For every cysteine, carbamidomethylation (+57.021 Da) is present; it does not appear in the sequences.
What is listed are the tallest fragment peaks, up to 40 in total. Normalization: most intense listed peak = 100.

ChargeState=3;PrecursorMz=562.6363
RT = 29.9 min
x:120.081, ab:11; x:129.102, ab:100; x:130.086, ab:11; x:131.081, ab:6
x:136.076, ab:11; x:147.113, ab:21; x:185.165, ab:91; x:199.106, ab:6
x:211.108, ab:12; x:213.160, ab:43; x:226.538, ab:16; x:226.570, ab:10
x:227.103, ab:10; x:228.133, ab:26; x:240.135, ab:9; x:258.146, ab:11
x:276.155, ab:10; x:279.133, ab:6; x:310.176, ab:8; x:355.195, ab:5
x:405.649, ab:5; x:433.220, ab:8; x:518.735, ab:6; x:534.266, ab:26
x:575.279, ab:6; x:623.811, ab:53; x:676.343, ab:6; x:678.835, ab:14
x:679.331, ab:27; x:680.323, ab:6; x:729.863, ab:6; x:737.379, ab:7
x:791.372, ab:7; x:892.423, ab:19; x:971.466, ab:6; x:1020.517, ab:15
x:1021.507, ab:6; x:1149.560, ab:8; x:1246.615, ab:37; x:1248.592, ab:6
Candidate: VIVQPEKTDDATIEK, secure, 99%
Chemical formula: C73H124N18O27 | Share of listed intensity explained: 76% | Bonds covered: 9 of 14 | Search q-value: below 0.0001 | Source protein: Ribonuclease Y (rny, H9UDW2) | Location: 469-483 | Organism: Fervidobacterium pennivorans | Order taken from the database: V1-I2, V3-Q4, D10-I13
Peak annotations:
x:120.081, ab:11, annotation:?; x:129.102, ab:100, annotation:y1-H2O; x:130.086, ab:11, annotation:y1-NH3; x:131.081, ab:6, annotation:?
x:136.076, ab:11, annotation:?; x:147.113, ab:21, annotation:y1; x:185.165, ab:91, annotation:a2; x:199.106, ab:6, annotation:int. PE-CO
x:211.108, ab:12, annotation:?; x:213.160, ab:43, annotation:b2; x:226.538, ab:16, annotation:?; x:226.570, ab:10, annotation:?
x:227.103, ab:10, annotation:int. PE; x:228.133, ab:26, annotation:int. VQ; x:240.135, ab:9, annotation:?; x:258.146, ab:11, annotation:y2-H2O
x:276.155, ab:10, annotation:y2; x:279.133, ab:6, annotation:?; x:310.176, ab:8, annotation:?; x:355.195, ab:5, annotation:int. PEK
x:405.649, ab:5, annotation:?; x:433.220, ab:8, annotation:?; x:518.735, ab:6, annotation:?; x:534.266, ab:26, annotation:?
x:575.279, ab:6, annotation:y10++; x:623.811, ab:53, annotation:y11++; x:676.343, ab:6, annotation:y6; x:678.835, ab:14, annotation:y12-H2O++
x:679.331, ab:27, annotation:y12-NH3++; x:680.323, ab:6, annotation:?; x:729.863, ab:6, annotation:?; x:737.379, ab:7, annotation:y13++
x:791.372, ab:7, annotation:y7; x:892.423, ab:19, annotation:y8; x:971.466, ab:6, annotation:?; x:1020.517, ab:15, annotation:y9
x:1021.507, ab:6, annotation:?; x:1149.560, ab:8, annotation:y10; x:1246.615, ab:37, annotation:y11; x:1248.592, ab:6, annotation:?

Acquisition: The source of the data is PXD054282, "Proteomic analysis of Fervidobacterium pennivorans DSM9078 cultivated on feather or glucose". Sample from Fervidobacterium pennivorans DSM 9078. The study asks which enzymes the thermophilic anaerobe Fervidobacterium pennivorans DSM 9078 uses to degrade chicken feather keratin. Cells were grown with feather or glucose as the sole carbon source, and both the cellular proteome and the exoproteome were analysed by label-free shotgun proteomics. Recorded for this sample: strain: DSM 9078; genome: CP003260. The sample was digested using trypsin. The instrument in this experiment was Orbitrap Exploris 480.